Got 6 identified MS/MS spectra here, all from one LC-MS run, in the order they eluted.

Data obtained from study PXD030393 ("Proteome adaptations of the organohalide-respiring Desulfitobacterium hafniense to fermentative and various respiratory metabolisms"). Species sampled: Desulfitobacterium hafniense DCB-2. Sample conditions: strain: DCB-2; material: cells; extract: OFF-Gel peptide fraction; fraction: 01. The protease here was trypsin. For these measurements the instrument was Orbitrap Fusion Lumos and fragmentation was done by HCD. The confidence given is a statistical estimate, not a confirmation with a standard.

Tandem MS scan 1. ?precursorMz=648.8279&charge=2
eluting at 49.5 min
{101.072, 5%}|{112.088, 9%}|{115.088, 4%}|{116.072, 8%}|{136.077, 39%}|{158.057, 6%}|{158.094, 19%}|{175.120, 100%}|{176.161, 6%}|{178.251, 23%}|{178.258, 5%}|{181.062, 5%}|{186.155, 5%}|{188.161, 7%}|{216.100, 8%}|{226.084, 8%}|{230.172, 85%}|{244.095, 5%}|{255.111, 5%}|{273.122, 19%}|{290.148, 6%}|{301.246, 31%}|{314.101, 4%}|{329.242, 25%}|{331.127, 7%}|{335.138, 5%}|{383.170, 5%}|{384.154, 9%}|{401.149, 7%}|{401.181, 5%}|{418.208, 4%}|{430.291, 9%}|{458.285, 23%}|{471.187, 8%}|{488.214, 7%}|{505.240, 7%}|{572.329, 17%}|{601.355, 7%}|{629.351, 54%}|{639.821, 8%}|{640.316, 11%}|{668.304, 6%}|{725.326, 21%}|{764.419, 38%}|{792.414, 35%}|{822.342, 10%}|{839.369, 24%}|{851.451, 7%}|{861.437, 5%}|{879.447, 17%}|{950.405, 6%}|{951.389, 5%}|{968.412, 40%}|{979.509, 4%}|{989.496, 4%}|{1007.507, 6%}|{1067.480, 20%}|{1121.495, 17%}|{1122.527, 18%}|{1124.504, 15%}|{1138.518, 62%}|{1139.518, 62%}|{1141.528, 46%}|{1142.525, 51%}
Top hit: (tmt)-VENGYSQDR
Chance of being right: 99%
Mods: a TMT 6/10/11-plex tag on the N-terminus; Chemical formula: C51[13C]4H86N15[15N]O20; Mass error: +8.0 ppm; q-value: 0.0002
Ions assigned: 101.072 = Imm-Q | 112.088 = Imm-R-NH3 | 136.077 = Imm-Y | 158.094 = y1-NH3 | 175.120 = y1 | 216.100 = internal SQ | 226.084 = internal EN-H2O | 230.172 = cleaved tag | 244.095 = internal EN | 273.122 = y2-NH3 | 290.148 = y2 | 301.246 = a1 | 329.242 = b1 | 331.127 = internal SQD | 335.138 = internal NGY | 401.181 = y3-NH3 | 418.208 = y3 | 430.291 = a2 | 458.285 = b2 | 488.214 = y4-NH3 | 505.240 = y4 | 572.329 = b3 | 601.355 = a4 | 629.351 = b4 | 639.821 = parent-H2O^2 | 640.316 = parent-NH3^2 | 668.304 = y5 | 725.326 = y6 | 764.419 = a5 | 792.414 = b5 | 822.342 = y7-NH3 | 839.369 = y7 | 851.451 = a6 | 861.437 = b6-H2O | 879.447 = b6 | 950.405 = y8-H2O | 951.389 = y8-NH3 | 968.412 = y8 | 979.509 = a7 | 989.496 = b7-H2O | 1007.507 = b7 | 1122.527 = b8

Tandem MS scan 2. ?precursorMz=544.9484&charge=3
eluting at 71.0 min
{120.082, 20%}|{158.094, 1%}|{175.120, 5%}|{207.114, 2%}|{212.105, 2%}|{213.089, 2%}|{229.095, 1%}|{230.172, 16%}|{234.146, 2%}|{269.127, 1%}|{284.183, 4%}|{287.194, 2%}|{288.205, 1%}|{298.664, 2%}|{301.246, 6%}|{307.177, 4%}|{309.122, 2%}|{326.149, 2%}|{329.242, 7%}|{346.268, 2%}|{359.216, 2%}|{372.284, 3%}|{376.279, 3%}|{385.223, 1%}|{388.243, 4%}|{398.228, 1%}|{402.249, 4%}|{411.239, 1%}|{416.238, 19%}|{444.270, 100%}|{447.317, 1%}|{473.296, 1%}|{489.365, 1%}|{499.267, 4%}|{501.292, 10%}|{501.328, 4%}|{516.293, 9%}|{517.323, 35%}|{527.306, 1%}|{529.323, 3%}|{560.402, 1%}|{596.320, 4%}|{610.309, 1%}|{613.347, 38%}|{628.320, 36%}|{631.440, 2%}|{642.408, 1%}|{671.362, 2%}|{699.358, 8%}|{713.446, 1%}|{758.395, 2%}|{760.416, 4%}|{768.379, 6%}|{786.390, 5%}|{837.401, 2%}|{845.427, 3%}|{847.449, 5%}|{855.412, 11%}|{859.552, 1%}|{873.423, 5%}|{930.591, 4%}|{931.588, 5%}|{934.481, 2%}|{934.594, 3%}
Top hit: (tmt)-GEPDASSFPNGGIR
Chance of being right: 99%
Mods: a TMT 6/10/11-plex tag on the N-terminus; Chemical formula: C67[13C]4H110N19[15N]O24; Mass error: +7.8 ppm; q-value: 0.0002
Ions assigned: 120.082 = Imm-F | 158.094 = y1-NH3 | 175.120 = y1 | 212.105 = internal PN | 213.089 = internal PD | 229.095 = internal NGG | 230.172 = cleaved tag | 269.127 = internal PNG | 287.194 = b1 | 288.205 = y2 | 298.664 = y6-NH3^2 | 307.177 = y6^2 | 326.149 = internal PNGG | 385.223 = y4-NH3 | 388.243 = a2 | 398.228 = b2-H2O | 402.249 = y4 | 416.238 = b2 | 499.267 = y5-NH3 | 516.293 = y5 | 596.320 = y6-NH3 | 610.309 = b4-H2O | 613.347 = y6 | 628.320 = b4 | 671.362 = a5 | 699.358 = b5 | 758.395 = a6 | 760.416 = y7 | 768.379 = b6-H2O | 786.390 = b6 | 845.427 = a7 | 847.449 = y8 | 855.412 = b7-H2O | 873.423 = b7 | 934.481 = y9

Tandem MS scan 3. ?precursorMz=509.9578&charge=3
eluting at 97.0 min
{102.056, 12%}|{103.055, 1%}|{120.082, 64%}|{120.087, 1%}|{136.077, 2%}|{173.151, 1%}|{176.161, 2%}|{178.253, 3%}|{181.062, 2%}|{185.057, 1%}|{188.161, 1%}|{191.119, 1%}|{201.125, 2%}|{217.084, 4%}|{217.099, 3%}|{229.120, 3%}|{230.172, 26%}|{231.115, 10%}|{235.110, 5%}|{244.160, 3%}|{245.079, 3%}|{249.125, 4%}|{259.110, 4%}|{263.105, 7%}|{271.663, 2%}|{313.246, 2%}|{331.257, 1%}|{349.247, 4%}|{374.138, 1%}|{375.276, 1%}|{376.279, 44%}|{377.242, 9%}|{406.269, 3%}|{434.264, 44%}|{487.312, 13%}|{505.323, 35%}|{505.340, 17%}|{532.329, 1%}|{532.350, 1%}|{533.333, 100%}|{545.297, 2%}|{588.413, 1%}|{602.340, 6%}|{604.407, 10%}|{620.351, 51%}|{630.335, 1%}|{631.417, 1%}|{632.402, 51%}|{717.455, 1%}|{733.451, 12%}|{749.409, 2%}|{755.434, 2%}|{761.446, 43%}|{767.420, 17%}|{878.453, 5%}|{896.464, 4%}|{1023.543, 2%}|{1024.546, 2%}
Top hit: (tmt)-FGVVEFDEK(tmt)
Chance of being right: 99%
Mods: a TMT 6/10/11-plex tag on the N-terminus and a TMT 6/10/11-plex tag on K9; Chemical formula: C66[13C]8H112N12[15N]2O20; Mass error: +8.5 ppm; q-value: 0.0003
Ions assigned: 102.056 = Imm-E | 120.082 = Imm-F | 201.125 = internal VE-CO | 217.084 = internal DE-CO | 229.120 = internal VE | 230.172 = cleaved tag | 235.110 = internal FD-CO | 244.160 = y2-H2O^2 | 245.079 = internal DE | 263.105 = internal FD | 349.247 = a1 | 376.279 = y1 | 377.242 = b1 | 406.269 = a2 | 434.264 = b2 | 487.312 = y2-H2O | 505.323 = y2 | 505.340 = a3 | 533.333 = b3 | 602.340 = y3-H2O | 604.407 = a4 | 620.351 = y3 | 632.402 = b4 | 733.451 = a5 | 749.409 = y4-H2O | 761.446 = b5 | 767.420 = y4 | 878.453 = y5-H2O | 896.464 = y5 | 1023.543 = b7 | 1024.546 = b7 M+1

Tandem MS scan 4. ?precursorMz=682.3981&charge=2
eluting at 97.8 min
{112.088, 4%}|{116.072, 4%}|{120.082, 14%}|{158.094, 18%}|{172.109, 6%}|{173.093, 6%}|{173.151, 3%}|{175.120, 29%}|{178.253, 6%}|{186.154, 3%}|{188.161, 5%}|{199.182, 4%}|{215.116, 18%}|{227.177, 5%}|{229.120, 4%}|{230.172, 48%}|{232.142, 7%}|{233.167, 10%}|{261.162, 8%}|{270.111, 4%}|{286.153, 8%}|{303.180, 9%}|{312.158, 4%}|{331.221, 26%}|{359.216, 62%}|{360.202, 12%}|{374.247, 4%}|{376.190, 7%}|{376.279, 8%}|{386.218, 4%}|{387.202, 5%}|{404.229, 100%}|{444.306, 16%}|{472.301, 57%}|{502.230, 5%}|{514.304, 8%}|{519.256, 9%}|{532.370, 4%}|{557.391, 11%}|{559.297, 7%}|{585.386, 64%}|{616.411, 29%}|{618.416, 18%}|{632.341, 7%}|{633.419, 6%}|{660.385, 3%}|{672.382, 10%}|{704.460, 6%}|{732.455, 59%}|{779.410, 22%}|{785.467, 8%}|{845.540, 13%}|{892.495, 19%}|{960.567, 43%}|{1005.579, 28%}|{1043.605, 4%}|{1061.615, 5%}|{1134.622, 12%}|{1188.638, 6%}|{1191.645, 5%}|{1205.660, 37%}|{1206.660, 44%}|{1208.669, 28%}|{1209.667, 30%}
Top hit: (tmt)-ELIFIDTAGR
Chance of being right: 99%
Mods: a TMT 6/10/11-plex tag on the N-terminus; Chemical formula: C59[13C]4H103N14[15N]O18; Mass error: +7.8 ppm; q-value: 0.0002
Ions assigned: 112.088 = Imm-R-NH3 | 120.082 = Imm-F | 158.094 = y1-NH3 | 173.093 = internal TA | 175.120 = y1 | 199.182 = internal LI-CO | 215.116 = y2-NH3 | 227.177 = internal LI | 229.120 = internal ID | 230.172 = cleaved tag | 232.142 = y2 | 233.167 = internal IF-CO | 261.162 = internal IF | 286.153 = y3-NH3 | 303.180 = y3 | 331.221 = a1 | 359.216 = b1 | 374.247 = internal LIF | 376.190 = internal FID | 386.218 = y4-H2O | 387.202 = y4-NH3 | 404.229 = y4 | 444.306 = a2 | 472.301 = b2 | 502.230 = y5-NH3 | 519.256 = y5 | 557.391 = a3 | 585.386 = b3 | 632.341 = y6 | 704.460 = a4 | 732.455 = b4 | 779.410 = y7 | 845.540 = b5 | 892.495 = y8 | 960.567 = b6 | 1005.579 = y9 | 1043.605 = b7-H2O | 1061.615 = b7

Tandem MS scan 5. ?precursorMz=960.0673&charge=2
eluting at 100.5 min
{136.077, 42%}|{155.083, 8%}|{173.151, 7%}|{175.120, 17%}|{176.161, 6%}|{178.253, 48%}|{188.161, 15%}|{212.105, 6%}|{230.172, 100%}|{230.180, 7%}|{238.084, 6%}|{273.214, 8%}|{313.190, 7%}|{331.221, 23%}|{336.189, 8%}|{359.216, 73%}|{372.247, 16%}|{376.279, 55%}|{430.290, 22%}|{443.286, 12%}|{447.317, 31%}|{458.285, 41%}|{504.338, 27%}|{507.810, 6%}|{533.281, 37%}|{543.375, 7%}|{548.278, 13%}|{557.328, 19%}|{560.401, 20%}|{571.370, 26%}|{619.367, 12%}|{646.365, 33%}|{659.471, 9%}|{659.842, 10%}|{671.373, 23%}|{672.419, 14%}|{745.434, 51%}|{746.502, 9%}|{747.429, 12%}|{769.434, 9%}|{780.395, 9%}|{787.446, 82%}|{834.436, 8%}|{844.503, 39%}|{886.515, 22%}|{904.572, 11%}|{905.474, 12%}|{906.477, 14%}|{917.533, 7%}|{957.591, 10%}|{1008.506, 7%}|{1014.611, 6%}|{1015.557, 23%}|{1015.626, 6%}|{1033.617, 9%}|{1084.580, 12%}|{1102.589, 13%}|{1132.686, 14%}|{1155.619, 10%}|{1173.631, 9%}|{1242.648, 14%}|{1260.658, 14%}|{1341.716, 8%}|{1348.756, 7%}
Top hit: (tmt)-EVLTDVESASVLAK(tmt)
Chance of being right: 99%
Mods: a TMT 6/10/11-plex tag on the N-terminus and a TMT 6/10/11-plex tag on K14; Chemical formula: C79[13C]8H149N17[15N]2O28; Mass error: +9.0 ppm; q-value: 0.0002
Ions assigned: 230.172 = cleaved tag | 331.221 = a1 | 359.216 = b1 | 376.279 = y1 | 430.290 = a2 | 447.317 = y2 | 458.285 = b2 | 543.375 = a3 | 560.401 = y3 | 571.370 = b3 | 659.471 = y4 | 672.419 = b4 | 746.502 = y5 | 769.434 = b5-H2O | 787.446 = b5 | 886.515 = b6 | 904.572 = y7 | 1015.557 = b7 | 1033.617 = y8 | 1084.580 = b8-H2O | 1102.589 = b8 | 1132.686 = y9 | 1155.619 = b9-H2O | 1173.631 = b9 | 1242.648 = b10-H2O | 1260.658 = b10 | 1341.716 = b11-H2O | 1348.756 = y11

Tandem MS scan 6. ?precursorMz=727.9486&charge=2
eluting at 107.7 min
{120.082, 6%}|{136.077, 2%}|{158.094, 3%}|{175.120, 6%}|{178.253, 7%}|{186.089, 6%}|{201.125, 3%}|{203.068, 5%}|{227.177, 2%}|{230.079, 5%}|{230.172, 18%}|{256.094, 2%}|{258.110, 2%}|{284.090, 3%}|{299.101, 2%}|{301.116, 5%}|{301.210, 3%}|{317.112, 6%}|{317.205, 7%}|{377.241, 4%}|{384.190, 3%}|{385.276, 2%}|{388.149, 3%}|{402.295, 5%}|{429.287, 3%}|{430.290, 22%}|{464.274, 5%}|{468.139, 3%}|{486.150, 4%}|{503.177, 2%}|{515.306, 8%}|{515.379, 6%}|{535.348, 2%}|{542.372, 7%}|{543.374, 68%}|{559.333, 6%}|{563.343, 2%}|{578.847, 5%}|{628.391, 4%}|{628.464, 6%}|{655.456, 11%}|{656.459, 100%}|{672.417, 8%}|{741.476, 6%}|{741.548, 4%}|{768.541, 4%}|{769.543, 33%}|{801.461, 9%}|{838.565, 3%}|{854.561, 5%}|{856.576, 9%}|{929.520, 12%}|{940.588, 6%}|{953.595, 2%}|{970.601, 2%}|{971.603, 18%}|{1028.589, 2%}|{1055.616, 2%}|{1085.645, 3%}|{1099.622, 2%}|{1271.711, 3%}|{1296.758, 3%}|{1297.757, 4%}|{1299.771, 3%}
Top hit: (tmt)-AVDILLLSPER
Chance of being right: 90%
Mods: a TMT 6/10/11-plex tag on the N-terminus; Chemical formula: C63[13C]4H116N15[15N]O19; Mass error: +8.2 ppm; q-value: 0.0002
Ions assigned: 158.094 = y1-NH3 | 175.120 = y1 | 230.172 = cleaved tag | 301.210 = b1 | 384.190 = y3-NH3 | 515.306 = b3 | 628.391 = b4 | 741.476 = b5 | 854.561 = b6 | 940.588 = y8 | 1055.616 = y9